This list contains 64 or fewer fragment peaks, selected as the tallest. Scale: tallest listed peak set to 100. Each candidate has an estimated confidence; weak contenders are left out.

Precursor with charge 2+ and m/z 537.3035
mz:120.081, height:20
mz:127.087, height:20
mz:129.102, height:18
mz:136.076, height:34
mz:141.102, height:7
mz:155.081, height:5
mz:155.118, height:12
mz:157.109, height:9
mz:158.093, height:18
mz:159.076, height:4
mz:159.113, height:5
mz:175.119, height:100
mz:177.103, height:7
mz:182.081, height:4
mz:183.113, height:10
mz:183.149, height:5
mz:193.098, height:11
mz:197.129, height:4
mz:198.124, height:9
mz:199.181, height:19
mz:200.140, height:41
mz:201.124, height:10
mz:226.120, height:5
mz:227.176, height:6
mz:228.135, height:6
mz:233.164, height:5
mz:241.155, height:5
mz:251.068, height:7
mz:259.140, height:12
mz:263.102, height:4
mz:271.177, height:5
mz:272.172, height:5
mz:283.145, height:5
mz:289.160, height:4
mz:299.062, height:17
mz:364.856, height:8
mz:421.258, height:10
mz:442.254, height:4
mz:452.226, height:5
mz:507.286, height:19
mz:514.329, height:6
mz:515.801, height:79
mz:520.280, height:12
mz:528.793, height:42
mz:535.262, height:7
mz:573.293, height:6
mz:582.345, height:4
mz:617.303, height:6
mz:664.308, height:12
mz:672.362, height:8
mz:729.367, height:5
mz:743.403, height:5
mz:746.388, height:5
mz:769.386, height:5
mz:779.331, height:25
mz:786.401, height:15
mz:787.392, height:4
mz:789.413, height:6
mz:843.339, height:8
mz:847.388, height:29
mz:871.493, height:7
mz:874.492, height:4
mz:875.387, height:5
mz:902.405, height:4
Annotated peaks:
175.119,y1
746.388,y6
442.254,b3
573.293,b4
672.362,b5
786.401,b6
157.109,y1-H2O
158.093,y1-NH3
271.177,y2-NH3
729.367,y6-NH3
769.386,b6-NH3
528.793,parent-NH3^2
Peptide matches: {"RK[Carbamyl]NMVNIR": 0.90}
Chemical formula: C43H80N18O12S
Bond coverage: 6 of 7
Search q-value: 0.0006
From protein: Eukaryotic translation initiation factor 3 subunit L (PTSG_10220, F2UQN3)
Taxon: Salpingoeca rosetta
Neutral mass: 1072.592 Da

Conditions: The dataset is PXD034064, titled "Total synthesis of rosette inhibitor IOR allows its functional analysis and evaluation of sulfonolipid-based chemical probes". Protease: trypsin.